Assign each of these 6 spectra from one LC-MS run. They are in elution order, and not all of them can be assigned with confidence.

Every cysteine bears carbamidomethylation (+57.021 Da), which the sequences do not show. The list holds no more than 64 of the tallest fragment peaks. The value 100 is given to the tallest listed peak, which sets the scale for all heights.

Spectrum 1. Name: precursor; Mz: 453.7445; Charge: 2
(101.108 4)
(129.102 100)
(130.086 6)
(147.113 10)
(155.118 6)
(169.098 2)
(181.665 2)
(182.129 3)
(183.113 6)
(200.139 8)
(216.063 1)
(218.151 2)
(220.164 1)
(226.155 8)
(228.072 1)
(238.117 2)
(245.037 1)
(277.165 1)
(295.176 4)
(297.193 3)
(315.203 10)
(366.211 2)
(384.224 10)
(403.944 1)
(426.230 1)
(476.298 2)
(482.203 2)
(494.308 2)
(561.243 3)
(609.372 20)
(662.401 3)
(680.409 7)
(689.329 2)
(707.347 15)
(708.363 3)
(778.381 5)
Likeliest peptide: KAPKS(+79.97)PAK (confidence 99%)
Fragment matches: y1 (147.113), y2 (218.151), y3 (315.203), y4 (482.203), y6 (707.347), y7 (778.381), b2 (200.139), b3 (297.193), b6 (689.329), y1-18 (129.102), y1-17 (130.086), y4-98 (384.224), y6-98 (609.372), y7-98 (680.409), b2-18 (182.129), b2-17 (183.113), b5-98 (494.308), b7-98 (662.401), a1 (101.108), int. AP (169.098), int. PK (226.155), int. PKS(+79.97)PA (561.243)

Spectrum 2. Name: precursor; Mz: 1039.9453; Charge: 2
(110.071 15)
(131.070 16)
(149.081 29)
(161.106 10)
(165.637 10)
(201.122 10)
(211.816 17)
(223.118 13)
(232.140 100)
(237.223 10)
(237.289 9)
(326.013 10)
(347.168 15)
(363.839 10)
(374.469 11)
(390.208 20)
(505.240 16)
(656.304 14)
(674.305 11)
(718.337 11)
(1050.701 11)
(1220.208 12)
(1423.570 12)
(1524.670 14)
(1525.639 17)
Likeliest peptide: TGTGTHTCVCQQGWTGN(+0.98)GR (confidence 60%)
Fragment matches: y2 (232.140), y3 (347.168), y5 (505.240), y12 (1423.570), b7 (656.304), imm H (110.071)

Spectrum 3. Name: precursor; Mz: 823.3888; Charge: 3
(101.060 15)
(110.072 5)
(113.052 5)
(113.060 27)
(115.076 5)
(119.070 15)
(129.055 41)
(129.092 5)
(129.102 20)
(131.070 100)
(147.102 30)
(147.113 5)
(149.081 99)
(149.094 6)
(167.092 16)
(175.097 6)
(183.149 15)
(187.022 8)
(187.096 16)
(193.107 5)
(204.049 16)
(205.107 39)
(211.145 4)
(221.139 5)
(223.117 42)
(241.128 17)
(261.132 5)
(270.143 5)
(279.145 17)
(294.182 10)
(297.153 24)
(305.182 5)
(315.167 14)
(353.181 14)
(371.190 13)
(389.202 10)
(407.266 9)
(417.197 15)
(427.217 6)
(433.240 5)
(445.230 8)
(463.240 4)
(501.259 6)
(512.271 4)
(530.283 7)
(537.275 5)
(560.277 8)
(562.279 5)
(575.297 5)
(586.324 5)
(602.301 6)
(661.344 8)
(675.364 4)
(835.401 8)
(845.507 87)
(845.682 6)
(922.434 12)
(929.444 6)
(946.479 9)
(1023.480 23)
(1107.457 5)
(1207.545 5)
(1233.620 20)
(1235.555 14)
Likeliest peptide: KGFRGN(+0.98)GIDCEPITSCLEQTGK (confidence 80%)
Fragment matches: y1 (147.113), y3 (305.182), y4 (433.240), y5 (562.279), y6 (675.364), y7 (835.401), y8 (922.434), y9 (1023.480), y11 (1233.620), b6 (661.344), b9 (946.479), b11 (1235.555), y1-18 (129.102), y10-17(2+) (560.277), b9-17 (929.444)

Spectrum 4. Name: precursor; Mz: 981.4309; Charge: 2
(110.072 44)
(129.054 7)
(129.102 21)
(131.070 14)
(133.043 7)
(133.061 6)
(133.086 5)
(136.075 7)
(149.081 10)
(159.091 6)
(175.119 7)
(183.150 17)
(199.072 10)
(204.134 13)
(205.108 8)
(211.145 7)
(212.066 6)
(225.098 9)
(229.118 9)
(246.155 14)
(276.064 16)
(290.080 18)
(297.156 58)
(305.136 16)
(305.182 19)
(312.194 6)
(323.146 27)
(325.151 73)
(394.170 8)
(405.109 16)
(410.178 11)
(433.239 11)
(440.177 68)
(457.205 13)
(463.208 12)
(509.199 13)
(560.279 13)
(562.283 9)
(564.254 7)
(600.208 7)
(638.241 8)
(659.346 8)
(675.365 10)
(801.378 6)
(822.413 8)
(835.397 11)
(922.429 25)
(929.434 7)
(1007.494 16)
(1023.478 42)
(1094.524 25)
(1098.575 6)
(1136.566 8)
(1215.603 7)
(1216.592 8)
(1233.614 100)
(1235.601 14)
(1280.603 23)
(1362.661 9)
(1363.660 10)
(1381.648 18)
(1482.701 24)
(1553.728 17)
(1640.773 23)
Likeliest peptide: GN(-17.03)GIDCEPITSCLEQTGK (confidence 70%)
Fragment matches: y2 (204.134), y3 (305.182), y4 (433.239), y5 (562.283), y6 (675.365), y7 (835.397), y8 (922.429), y9 (1023.478), y10 (1136.566), y11 (1233.614), y12 (1362.661), b3 (212.066), b4 (325.151), b5 (440.177), b6 (600.208), y1-18 (129.102), y11-18 (1215.603), y11-17 (1216.592), a4 (297.156), int. PI-28 (183.150), int. PI (211.145), int. ID (229.118), int. DC (276.064), int. CE (290.080), int. PIT (312.194), int. DCE (405.109), imm C(cam) (133.043), y12 13C (1363.660)

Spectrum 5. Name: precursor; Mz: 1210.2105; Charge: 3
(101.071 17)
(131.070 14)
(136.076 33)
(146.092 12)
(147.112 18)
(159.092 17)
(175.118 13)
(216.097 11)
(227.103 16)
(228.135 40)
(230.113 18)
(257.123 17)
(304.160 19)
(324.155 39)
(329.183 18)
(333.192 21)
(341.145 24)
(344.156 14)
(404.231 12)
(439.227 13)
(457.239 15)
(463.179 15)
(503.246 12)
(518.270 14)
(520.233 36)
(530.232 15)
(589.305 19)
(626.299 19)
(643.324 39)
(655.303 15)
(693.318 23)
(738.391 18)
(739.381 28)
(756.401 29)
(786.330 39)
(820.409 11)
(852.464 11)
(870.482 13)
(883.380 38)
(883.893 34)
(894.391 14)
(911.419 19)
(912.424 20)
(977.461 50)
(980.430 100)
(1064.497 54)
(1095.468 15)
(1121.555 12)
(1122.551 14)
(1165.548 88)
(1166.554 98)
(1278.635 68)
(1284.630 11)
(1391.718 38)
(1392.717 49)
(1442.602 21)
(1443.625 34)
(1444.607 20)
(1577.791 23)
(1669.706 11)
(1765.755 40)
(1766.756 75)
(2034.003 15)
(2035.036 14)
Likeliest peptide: QQPENISNPLYESTTSAPPEPSYDPFTDSEER at M+3 (confidence 90%)
Fragment matches: y1 (175.118), y2 (304.160), y4 (520.233), y7 (883.380), y8 (980.430), y9 (1095.468), y12 (1442.602), y13(2+) (786.330), y15 (1765.755), b2 (257.123), b8 (911.419), b10 (1121.555), b11 (1284.630), b6-17 (693.318), b8-17 (894.391), a1 (101.071), int. PPE (324.155), int. PEN (341.145), int. PSYD (463.179), int. PLYE (503.246), int. PENISN (655.303), imm Y (136.076), b8 13C (912.424), b10 13C (1122.551), y15 13C (1766.756)

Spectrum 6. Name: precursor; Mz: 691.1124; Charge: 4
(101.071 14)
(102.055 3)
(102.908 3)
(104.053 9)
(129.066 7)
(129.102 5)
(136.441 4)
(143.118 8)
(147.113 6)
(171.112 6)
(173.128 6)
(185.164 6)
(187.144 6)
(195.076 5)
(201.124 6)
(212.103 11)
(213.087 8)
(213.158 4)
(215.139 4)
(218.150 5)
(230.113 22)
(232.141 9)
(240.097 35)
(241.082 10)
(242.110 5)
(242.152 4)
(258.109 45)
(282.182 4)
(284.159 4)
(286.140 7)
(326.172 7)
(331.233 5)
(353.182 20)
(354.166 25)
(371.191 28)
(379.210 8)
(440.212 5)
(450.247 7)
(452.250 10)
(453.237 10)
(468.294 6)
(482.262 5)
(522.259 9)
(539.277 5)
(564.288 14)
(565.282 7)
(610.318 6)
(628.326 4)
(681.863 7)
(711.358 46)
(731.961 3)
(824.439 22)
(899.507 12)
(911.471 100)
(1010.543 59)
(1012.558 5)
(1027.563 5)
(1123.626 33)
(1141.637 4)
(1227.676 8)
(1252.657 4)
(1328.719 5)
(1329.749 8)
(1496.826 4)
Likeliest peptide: VADLQTLSSSDMLATSLQGNFLHLAK at M+1 (confidence 90%)
Fragment matches: y1 (147.113), y2 (218.150), y3 (331.233), y4 (468.294), y8 (899.507), y9 (1027.563), y11 (1227.676), y12 (1328.719), b2 (171.112), b3 (286.140), b6 (628.326), y1-18 (129.102), y2-17 (201.124), y9-17 (1010.543), y10-17 (1123.626), b6-18 (610.318), a2 (143.118), imm Q (101.071), imm M (104.053)

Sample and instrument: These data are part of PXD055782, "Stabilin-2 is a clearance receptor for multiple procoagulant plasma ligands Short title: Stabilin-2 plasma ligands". Species sampled: Homo sapiens. Recorded for this sample: material: cultured cells incubated with human plasma; treatment: human plasma and biotin (TurboID proximity labeling); extract: streptavidin pull-down of biotinylated proteins. Cleavage enzyme: trypsin. Measured on Q Exactive (HCD).